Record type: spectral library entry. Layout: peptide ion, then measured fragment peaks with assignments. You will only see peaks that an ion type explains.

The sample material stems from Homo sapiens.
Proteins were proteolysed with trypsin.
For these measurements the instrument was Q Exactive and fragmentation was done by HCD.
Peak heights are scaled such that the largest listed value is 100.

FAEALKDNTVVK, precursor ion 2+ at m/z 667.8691
Masse 1188.626 Int. 12 b(11)
Masse 1187.660 Int. 9 y(11)
Masse 1116.622 Int. 41 y(10)
Masse 1098.614 Int. 9 y(10)-H2O
Masse 1089.555 Int. 23 b(10)
Masse 1071.545 Int. 10 b(10)-H2O
Masse 990.488 Int. 37 b(9)
Masse 987.580 Int. 51 y(9)
Masse 972.476 Int. 19 b(9)-H2O
Masse 916.544 Int. 60 y(8)
Masse 889.444 Int. 8 b(8)
Masse 803.459 Int. 81 y(7)
Masse 775.397 Int. 11 b(7)
Masse 675.366 Int. 51 y(6)
Masse 657.355 Int. 14 y(6)-H2O
Masse 594.334 Int. 43 y(11) 2+
Masse 560.339 Int. 21 y(5)
Masse 558.815 Int. 36 y(10) 2+
Masse 549.811 Int. 19 y(10)-H2O 2+
Masse 532.275 Int. 17 b(5)
Masse 504.280 Int. 13 a(5)
Masse 494.294 Int. 24 y(9) 2+
Masse 486.741 Int. 10 b(9)-H2O 2+
Masse 458.774 Int. 8 y(8) 2+
Masse 430.192 Int. 10 int(DNTV)
Masse 419.192 Int. 44 b(4)
Masse 348.155 Int. 54 b(3)
Masse 345.249 Int. 8 y(3)
Masse 272.124 Int. 21 int(AEA)
Masse 246.181 Int. 69 y(2)
Masse 244.129 Int. 9 int(KD)
Masse 242.186 Int. 8 int(LK)
Masse 228.171 Int. 9 y(2)-H2O
Masse 219.112 Int. 98 b(2)
Masse 201.087 Int. 22 int(AE)
Masse 191.118 Int. 77 a(2)
Masse 147.112 Int. 94 y(1)
Masse 130.086 Int. 44 y(1)-NH3
Masse 129.102 Int. 100 y(1)-H2O
Masse 120.081 Int. 93 imm(F)
Masse 102.055 Int. 8 imm(E)
Estimated confidence: secure, 99%

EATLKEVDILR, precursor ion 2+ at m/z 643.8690
Masse 1086.650 Int. 14 y(9)
Masse 985.600 Int. 29 y(8)
Masse 886.451 Int. 5 b(8)
Masse 872.518 Int. 93 y(7)
Masse 744.423 Int. 100 y(6)
Masse 726.409 Int. 6 y(6)-H2O
Masse 672.355 Int. 6 b(6)
Masse 654.345 Int. 6 b(6)-H2O
Masse 634.863 Int. 44 precursor-H2O 2+
Masse 615.381 Int. 35 y(5)
Masse 579.346 Int. 9 y(10) 2+
Masse 543.830 Int. 16 y(9) 2+
Masse 534.823 Int. 7 y(9)-H2O 2+
Masse 516.314 Int. 16 y(4)
Masse 493.304 Int. 10 y(8) 2+
Masse 436.763 Int. 19 y(7) 2+
Masse 401.286 Int. 35 y(3)
Masse 397.208 Int. 9 b(4)-H2O
Masse 302.134 Int. 30 b(3)
Masse 288.202 Int. 8 y(2)
Masse 284.124 Int. 34 b(3)-H2O
Masse 242.186 Int. 10 int(LK)
Masse 215.139 Int. 5 int(TL)
Masse 201.087 Int. 19 b(2)
Masse 187.144 Int. 11 int(TL-CO)
Masse 183.076 Int. 9 b(2)-H2O
Masse 175.119 Int. 34 y(1)
Masse 173.092 Int. 13 a(2)
Masse 102.055 Int. 9 a(1)
Estimated confidence: secure, 99%

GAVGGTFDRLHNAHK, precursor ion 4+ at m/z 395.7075
Masse 676.843 Int. 29 y(12) 2+
Masse 668.336 Int. 14 y(12)-NH3 2+
Masse 667.834 Int. 9 y(12)-H2O 2+
Masse 648.332 Int. 4 y(11) 2+
Masse 619.823 Int. 8 y(10) 2+
Masse 569.296 Int. 19 y(9) 2+
Masse 560.791 Int. 8 y(9)-H2O 2+ isotope
Masse 560.291 Int. 8 y(9)-H2O 2+
Masse 495.764 Int. 11 y(8) 2+
Masse 469.251 Int. 10 y(4)
Masse 438.249 Int. 9 y(7) 2+
Masse 355.207 Int. 4 y(3)
Masse 284.171 Int. 16 y(2)
Masse 266.160 Int. 11 y(2)-H2O
Masse 209.103 Int. 5 int(AH)
Masse 159.076 Int. 12 int(GT)
Masse 157.097 Int. 9 int(VG)
Masse 147.112 Int. 32 y(1)
Masse 131.081 Int. 6 int(GT-CO)
Masse 130.086 Int. 28 y(1)-NH3
Masse 129.102 Int. 100 y(1)-H2O
Masse 129.066 Int. 26 b(2)
Masse 120.081 Int. 48 imm(F)
Masse 115.050 Int. 4 int(GG)
Masse 110.071 Int. 63 imm(H)
Masse 101.071 Int. 65 a(2)
Estimated confidence: secure, 99%